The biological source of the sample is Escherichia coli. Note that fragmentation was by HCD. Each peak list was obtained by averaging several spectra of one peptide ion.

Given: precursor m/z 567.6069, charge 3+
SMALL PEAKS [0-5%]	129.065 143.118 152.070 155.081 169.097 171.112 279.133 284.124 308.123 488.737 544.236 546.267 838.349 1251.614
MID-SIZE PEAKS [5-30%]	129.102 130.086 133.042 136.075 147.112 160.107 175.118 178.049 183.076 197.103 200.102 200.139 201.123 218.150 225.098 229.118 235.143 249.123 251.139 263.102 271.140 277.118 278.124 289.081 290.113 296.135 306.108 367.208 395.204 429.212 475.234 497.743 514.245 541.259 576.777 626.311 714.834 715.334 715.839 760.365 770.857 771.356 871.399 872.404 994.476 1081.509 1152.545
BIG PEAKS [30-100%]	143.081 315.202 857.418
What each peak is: 857.418 (y(8)+), 143.081 (b(2)+), 315.202 (y(3)+), 129.102 (y(1)-H2O+), 626.311 (y(12)++), 576.777 (y(11)++), 147.112 (y(1)+), 715.839 (y(13)++), 271.140 (b(3)+), 429.212 (y(8)++), 200.102 (int(AQ)), 225.098 (int(SH)), 760.365 (y(7)+), 475.234 (y(4)+), 136.075 (Y immonium), 130.086 (y(1)-NH3+), 1152.545 (y(11)+), 296.135 (int(ASH)), 771.356 (y(14)-NH3++), 497.743 (y(9)++), 541.259 (y(10)++), 278.124 (int(ASH-H2O)), 251.139 (int(Y[Oxidation]V-CO)), 395.204 (int(VASH)), 229.118 (int(EV)), 201.123 (y(2)-NH3+), 1081.509 (y(10)+), 197.103 (int(SH-CO)), 218.150 (y(2)+), 133.042 (C(cam) immonium), 770.857 (y(14)-H2O++), 994.476 (y(9)+), 200.139 (y(2)-H2O+), 279.133 (int(Y[Oxidation]V)), 1251.614 (y(12)+), 169.097 (int(PA)), 488.737 (y(9)-H2O++), 308.123 (int(QY[Oxidation])), 155.081 (int(PG)), 143.118 (int(VA-CO)), 284.124 (int(PGE)), 171.112 (int(VA))
Plausible peptides:
* AAQY[Oxidation]VASHPGEVC[Carbamidomethyl]PAK - 99%
Mods: oxidation on Y4 and carbamidomethylation on C13
Elemental formula: C73H113N21O24S
Monoisotopic mass: 1699.7988 Da
Intensity explained: 80%
From protein: Alkyl hydroperoxide reductase C (ahpC, P0AE08)
Location: 154-169
Order taken from the database: G10-V12